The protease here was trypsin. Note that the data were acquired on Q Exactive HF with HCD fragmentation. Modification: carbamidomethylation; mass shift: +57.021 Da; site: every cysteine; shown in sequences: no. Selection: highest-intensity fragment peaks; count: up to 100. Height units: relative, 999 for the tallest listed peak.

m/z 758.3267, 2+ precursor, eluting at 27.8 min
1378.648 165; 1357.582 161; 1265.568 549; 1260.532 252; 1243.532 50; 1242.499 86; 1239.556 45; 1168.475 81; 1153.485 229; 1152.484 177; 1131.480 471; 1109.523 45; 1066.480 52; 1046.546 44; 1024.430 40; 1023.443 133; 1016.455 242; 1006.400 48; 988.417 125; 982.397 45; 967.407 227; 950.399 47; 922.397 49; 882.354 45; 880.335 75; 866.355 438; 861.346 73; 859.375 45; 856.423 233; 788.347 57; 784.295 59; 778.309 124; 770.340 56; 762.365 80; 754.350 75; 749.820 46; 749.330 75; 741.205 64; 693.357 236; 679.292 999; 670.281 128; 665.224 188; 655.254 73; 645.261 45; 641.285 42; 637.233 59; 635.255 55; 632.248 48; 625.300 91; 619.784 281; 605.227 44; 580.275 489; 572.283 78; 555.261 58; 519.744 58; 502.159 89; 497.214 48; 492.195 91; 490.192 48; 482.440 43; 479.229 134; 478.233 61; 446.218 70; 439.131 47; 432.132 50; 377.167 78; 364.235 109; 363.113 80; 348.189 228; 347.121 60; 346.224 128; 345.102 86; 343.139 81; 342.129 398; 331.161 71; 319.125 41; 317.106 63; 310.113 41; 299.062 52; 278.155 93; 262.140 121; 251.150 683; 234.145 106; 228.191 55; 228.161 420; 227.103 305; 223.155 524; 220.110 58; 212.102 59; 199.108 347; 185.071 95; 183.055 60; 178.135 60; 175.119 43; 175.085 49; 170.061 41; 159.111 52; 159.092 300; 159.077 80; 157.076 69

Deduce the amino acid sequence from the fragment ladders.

The precursor is at m/z 758.3267, its charge is 2+, and its neutral mass is 1514.639 Da.

y ions: C-terminus first, starting mass water plus a proton (19.018):
y2 234.145: +215.127 = perhaps K + S (order unknown)
y3 348.189: +114.044 = N
y4 479.229: +131.040 = M
y5 580.275: +101.046 = T
y6 693.357: +113.082 = L/I
y7 856.423: +163.066 = Y
y8 1016.455: +160.032 = C(+57.02)
y9 1131.480: +115.025 = D
y10 1260.532: +129.052 = E
y11 1357.582: +97.050 = P
Subtracting the last y ion from MH+: 158.06 = perhaps A + S, or G + T (order unknown)

In the b series, reading runs from the N-terminus and begins at a proton (1.007):
b2 159.077: +158.070 = perhaps A + S, or G + T (order unknown)
b ion 1168.475: +1009.398 = a gap, left open
Final b -> MH+ less water: 329.16 = a gap, left open

The steps fix [158.070 Da]PEDCYLTMN[215.127 Da], where a mass stands for residues that they leave open. Mass does not tell L from I, so L stands for either.

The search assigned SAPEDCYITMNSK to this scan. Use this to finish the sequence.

The gap of 158.070 is SA, calculated 158.069.
The gap of 215.127 is SK, calculated 215.127.
The peptide's calculated mass is 1514.638 Da.

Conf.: 0.99
Assignments: 159.077 -> b(2), 234.145 -> y(2), 331.161 -> y(3)-NH3, 342.129 -> internal PED, 348.189 -> y(3), 439.131 -> internal DCY, 479.229 -> y(4), 502.159 -> internal PEDC, 580.275 -> y(5), 665.224 -> internal PEDCY, 670.281 -> y(11)-H2O²⁺, 679.292 -> y(11)²⁺, 693.357 -> y(6), 749.330 -> p-H2O²⁺, 749.820 -> p-NH3²⁺, 778.309 -> internal PEDCYI, 856.423 -> y(7), 1016.455 -> y(8), 1131.480 -> y(9), 1168.475 -> b(10), 1260.532 -> y(10), 1357.582 -> y(11)